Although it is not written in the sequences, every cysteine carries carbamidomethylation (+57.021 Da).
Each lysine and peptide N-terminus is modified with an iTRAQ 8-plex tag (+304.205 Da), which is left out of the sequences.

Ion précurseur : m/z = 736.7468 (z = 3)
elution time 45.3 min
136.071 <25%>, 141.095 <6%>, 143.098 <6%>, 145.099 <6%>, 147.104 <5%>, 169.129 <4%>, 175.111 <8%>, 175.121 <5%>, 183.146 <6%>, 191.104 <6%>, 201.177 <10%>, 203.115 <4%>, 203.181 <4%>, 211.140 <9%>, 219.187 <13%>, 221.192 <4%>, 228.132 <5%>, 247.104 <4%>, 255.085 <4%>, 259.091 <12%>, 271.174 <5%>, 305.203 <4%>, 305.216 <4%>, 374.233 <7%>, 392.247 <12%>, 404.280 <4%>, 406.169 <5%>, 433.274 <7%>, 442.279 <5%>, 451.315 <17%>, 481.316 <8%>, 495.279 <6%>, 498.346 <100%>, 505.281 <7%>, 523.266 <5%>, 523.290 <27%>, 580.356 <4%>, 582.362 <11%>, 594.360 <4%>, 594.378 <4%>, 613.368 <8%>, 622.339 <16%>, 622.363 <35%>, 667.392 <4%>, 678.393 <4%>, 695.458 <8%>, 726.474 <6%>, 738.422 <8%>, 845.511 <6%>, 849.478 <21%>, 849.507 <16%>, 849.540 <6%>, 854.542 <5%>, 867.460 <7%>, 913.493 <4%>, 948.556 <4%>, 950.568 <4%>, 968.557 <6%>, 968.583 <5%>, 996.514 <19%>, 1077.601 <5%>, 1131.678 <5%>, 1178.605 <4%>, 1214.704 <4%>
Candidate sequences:
1. SMVINVEYNQLDPLLR: 0.99
Modifications: only the fixed ones
Monoisotopic mass: 2207.1927 Da
Error: +11.7 ppm
Labelled peaks:
136.071 <25%> [?], 141.095 <6%> [?], 143.098 <6%> [?], 145.099 <6%> [?], 147.104 <5%> [?], 169.129 <4%> [?], 175.111 <8%> [?], 175.121 <5%> [y_1], 183.146 <6%> [?], 191.104 <6%> [?], 201.177 <10%> [?], 203.115 <4%> [?], 203.181 <4%> [?], 211.140 <9%> [?], 219.187 <13%> [?], 221.192 <4%> [?], 228.132 <5%> [?], 247.104 <4%> [?], 255.085 <4%> [?], 259.091 <12%> [?], 271.174 <5%> [y_2-NH3], 305.203 <4%> [?], 305.216 <4%> [whole tag], 374.233 <7%> [?], 392.247 <12%> [b_1], 404.280 <4%> [?], 406.169 <5%> [?], 433.274 <7%> [?], 442.279 <5%> [?], 451.315 <17%> [?], 481.316 <8%> [y_4-NH3], 495.279 <6%> [?], 498.346 <100%> [y_4], 505.281 <7%> [b_2-H2O], 523.266 <5%> [?], 523.290 <27%> [b_2], 580.356 <4%> [?], 582.362 <11%> [?], 594.360 <4%> [a_3], 594.378 <4%> [?], 613.368 <8%> [y_5], 622.339 <16%> [?], 622.363 <35%> [b_3], 667.392 <4%> [?], 678.393 <4%> [?], 695.458 <8%> [?], 726.474 <6%> [?], 738.422 <8%> [?], 845.511 <6%> [?], 849.478 <21%> [b_5], 849.507 <16%> [?], 849.540 <6%> [?], 854.542 <5%> [?], 867.460 <7%> [?], 913.493 <4%> [?], 948.556 <4%> [b_6], 950.568 <4%> [y_8-H2O], 968.557 <6%> [y_8], 968.583 <5%> [?], 996.514 <19%> [?], 1077.601 <5%> [b_7], 1131.678 <5%> [?], 1178.605 <4%> [?], 1214.704 <4%> [?]

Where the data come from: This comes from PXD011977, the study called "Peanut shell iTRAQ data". Organism(s): Arachis hypogaea. Recorded for this sample: run type: fraction series; material: shell; extract: high-pH reversed-phase peptide fraction; itraq channels: mixed treatment conditions. enzyme=trypsin. The data come from TripleTOF 5600.